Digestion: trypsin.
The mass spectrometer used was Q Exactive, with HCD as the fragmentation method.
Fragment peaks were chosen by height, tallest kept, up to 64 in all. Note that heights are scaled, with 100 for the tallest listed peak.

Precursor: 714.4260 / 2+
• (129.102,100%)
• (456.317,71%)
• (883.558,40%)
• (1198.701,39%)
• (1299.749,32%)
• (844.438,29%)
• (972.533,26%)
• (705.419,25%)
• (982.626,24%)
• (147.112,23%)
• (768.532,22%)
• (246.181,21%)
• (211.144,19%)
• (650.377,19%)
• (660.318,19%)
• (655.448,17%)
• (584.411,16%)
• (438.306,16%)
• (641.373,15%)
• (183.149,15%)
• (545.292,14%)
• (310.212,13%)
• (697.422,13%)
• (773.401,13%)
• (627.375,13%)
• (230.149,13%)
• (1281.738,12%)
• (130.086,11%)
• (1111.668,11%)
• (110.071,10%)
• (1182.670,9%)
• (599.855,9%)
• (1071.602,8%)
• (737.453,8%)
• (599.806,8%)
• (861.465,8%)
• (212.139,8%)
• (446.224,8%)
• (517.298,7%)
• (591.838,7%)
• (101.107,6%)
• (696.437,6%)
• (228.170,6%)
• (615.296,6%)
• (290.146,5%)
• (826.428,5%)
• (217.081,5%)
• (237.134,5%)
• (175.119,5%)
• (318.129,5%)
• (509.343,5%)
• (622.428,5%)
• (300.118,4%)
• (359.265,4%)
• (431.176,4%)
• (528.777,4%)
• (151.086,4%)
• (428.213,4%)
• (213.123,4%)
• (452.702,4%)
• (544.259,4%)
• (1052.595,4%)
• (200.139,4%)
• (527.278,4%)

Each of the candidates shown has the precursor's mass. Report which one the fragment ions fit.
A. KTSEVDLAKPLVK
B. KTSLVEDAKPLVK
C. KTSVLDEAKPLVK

Answer: A
For the b and y ions, the match counts are 25 for A, 19 for B and 19 for C.

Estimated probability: 0.99
Marked peaks: 129.102 -> y1-H2O+ | 456.317 -> y4+ | 883.558 -> y8+ | 1198.701 -> y11+ | 1299.749 -> y12+ | 844.438 -> b8+ | 972.533 -> b9+ | 705.419 -> precursor-H2O++ | 982.626 -> y9+ | 147.112 -> y1+ | 768.532 -> y7+ | 246.181 -> y2+ | 211.144 -> internal PL | 650.377 -> y12++ | 660.318 -> b6+ | 655.448 -> y6+ | 584.411 -> y5+ | 438.306 -> y4-H2O+ | 641.373 -> b12++ | 183.149 -> internal PL-CO | 545.292 -> b5+ | 310.212 -> internal PLV | 773.401 -> b7+ | 230.149 -> b2+ | 1281.738 -> b12+ | 130.086 -> y1-NH3+ | 1111.668 -> y10+ | 1182.670 -> b11+ | 599.855 -> y11++ | 212.139 -> b2-H2O+ | 446.224 -> b4+ | 517.298 -> a5+ | 591.838 -> b11++ | 101.107 -> a1+ | 228.170 -> y2-H2O+ | 826.428 -> b8-H2O+ | 217.081 -> internal SE | 318.129 -> internal TSE | 300.118 -> internal TSE-H2O | 359.265 -> y3+ | 431.176 -> internal SEVD | 428.213 -> b4-H2O+ | 213.123 -> b2-NH3+ | 200.139 -> internal AK | 527.278 -> b5-H2O+